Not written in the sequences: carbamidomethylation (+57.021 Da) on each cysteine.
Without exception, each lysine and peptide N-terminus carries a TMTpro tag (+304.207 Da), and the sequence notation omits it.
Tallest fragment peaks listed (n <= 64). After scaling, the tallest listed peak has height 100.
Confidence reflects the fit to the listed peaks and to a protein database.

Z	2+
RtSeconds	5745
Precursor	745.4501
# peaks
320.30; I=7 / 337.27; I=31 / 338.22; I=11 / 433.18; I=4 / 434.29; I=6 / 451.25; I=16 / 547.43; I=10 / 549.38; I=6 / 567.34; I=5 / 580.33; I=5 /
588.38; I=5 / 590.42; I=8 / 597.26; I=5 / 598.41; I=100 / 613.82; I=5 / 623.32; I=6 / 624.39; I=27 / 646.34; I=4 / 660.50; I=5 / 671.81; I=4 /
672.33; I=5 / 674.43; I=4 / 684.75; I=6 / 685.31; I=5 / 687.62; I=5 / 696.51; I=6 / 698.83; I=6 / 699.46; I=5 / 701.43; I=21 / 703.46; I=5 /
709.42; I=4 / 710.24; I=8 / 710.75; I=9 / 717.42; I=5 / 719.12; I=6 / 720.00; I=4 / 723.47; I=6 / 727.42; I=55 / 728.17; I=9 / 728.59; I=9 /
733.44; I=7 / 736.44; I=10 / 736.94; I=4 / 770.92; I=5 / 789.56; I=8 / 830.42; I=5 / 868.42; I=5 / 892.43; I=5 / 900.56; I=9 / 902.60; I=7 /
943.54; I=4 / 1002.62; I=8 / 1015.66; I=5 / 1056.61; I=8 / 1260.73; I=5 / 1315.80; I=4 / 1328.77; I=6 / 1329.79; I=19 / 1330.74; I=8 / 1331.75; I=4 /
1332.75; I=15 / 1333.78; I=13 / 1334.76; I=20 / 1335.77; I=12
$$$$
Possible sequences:
  ELLELIQATR (0.90)
Modified residues: only the fixed ones | Molecular formula: C60[13C]7H117N15[15N]2O20 | Error: +1.4 ppm | Matched intensity: 15% | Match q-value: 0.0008 | Source protein: Uncharacterized protein (KY5_0590c, A0A291Q281) | Location: 104-113 | Species: Streptomyces formicae | Residues whose order the peaks leave open: Q7-T9
Fragment assignments: 434.29 (b1+), 547.43 (b2+), 588.38 (y5+), 660.50 (b3+), 701.43 (y6+), 736.44 (prec-H2O++), 789.56 (b4+), 830.42 (y7+), 902.60 (b5+), 943.54 (y8+), 1015.66 (b6+), 1056.61 (y9+), 1315.80 (b9+)

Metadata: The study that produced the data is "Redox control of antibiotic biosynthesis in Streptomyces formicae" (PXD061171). Organism of origin: Streptomyces formicae. The sample: material: whole-cell biomass; medium: SFM agar; time: 5 days growth. Digestion enzyme: trypsin. Run on Orbitrap Eclipse, fragmented with CID. Expect fragment mass errors of up to 0.5 m/z.